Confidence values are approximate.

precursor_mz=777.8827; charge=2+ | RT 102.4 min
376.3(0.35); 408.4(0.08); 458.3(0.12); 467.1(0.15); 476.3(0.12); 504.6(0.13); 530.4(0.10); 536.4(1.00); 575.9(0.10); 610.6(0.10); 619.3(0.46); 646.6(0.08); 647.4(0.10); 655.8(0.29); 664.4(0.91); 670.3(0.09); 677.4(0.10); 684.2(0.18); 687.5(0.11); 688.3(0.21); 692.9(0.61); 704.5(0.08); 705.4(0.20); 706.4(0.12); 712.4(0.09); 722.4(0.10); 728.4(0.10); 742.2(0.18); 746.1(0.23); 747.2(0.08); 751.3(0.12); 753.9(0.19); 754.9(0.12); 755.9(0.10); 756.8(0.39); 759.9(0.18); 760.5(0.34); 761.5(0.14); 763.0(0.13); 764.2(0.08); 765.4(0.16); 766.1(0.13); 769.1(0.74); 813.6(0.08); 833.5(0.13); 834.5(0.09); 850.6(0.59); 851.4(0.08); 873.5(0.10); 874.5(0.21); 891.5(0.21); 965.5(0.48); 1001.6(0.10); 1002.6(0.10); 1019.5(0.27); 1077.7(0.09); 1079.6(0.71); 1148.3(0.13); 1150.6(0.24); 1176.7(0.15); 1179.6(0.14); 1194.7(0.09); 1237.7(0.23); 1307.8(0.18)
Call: GLFSANDWQC(+57.02)K(+229.16) (firm, 99%)
Theoretical neutral mass: 1553.7500 Da
Error: +0.6 ppm
Share of listed intensity explained: 64%
From protein: Zinc finger Ran-binding domain-containing protein 2 (ZRANB2, O95218)
Residues whose order the peaks leave open: G1-L2
Peak annotations: 376.3 y1, 536.4 y2, 664.4 y3, 850.6 y4, 965.5 y5, 1079.6 y6, 1150.6 y7, 575.9 y7++, 1237.7 y8, 619.3 y8++, 692.9 y9++, 476.3 b5, 705.4 b7, 891.5 b8, 1019.5 b9, 1179.6 b10, 646.6 y3-H2O, 647.4 y3-NH3, 833.5 y4-NH3, 458.3 b5-H2O, 687.5 b7-H2O, 688.3 b7-NH3, 873.5 b8-H2O, 874.5 b8-NH3, 1001.6 b9-H2O, 677.4 a7, 769.1 prec-H2O++, 834.5 y4-NH3 13C, 851.4 y4 13C

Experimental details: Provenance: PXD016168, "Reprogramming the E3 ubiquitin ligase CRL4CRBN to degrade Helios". Sample from Homo sapiens. Proteins were proteolysed with trypsin. MS instrument: Orbitrap Fusion Lumos | fragmentation: CID. The fragment scans are low resolution (about ±0.5 m/z).